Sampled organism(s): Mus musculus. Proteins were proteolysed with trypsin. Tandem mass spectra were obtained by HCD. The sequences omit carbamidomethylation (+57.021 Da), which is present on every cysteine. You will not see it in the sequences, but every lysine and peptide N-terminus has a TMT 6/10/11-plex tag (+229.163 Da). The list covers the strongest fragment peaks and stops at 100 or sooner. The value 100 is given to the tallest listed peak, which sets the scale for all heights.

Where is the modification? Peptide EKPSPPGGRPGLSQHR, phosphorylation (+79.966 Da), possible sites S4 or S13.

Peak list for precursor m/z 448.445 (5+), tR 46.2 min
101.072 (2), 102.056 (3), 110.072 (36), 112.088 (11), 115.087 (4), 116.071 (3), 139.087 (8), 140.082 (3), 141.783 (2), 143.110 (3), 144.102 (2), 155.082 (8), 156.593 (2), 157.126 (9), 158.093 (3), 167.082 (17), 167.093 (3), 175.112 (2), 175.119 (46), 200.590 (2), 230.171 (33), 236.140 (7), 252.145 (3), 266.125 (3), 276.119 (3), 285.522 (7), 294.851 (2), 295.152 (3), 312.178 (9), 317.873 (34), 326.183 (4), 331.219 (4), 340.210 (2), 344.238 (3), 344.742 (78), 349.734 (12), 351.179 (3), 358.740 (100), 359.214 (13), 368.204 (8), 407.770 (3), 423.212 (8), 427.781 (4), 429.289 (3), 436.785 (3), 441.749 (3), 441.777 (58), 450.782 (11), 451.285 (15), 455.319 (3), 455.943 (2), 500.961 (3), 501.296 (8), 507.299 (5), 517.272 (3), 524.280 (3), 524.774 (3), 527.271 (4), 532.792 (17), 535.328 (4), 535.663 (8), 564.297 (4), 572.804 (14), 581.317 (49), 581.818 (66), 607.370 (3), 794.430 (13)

Ion(s) y10²⁺ at 532.792, y11²⁺ at 581.317 and y7 at 794.430: match for S4, no match for S13. site: S4 | peptide: EKPS[Phospho]PPGGRPGLSQHR.

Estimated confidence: 99%
Peak identities: imm(Q) = 101.072, imm(E) = 102.056, imm(H) = 110.072, imm(R-NH3) = 112.088, PG internal = 155.082, y2²⁺ = 156.593, y1-NH3 = 158.093, y1 = 175.119, cleaved tag = 230.171, QH internal = 266.125, y2-NH3 = 295.152, y2 = 312.178, a1 = 331.219, b2-H2O²⁺ = 349.734, b2²⁺ = 358.740, b1 = 359.214, PGGR internal = 368.204, y3-NH3 = 423.212, b4-H3PO4²⁺ = 441.777, KP internal = 455.319, y10-NH3²⁺ = 524.280, y4 = 527.271, y10²⁺ = 532.792, y11-NH3²⁺ = 572.804, y11²⁺ = 581.317, y11²⁺ 13C = 581.818, y7 = 794.430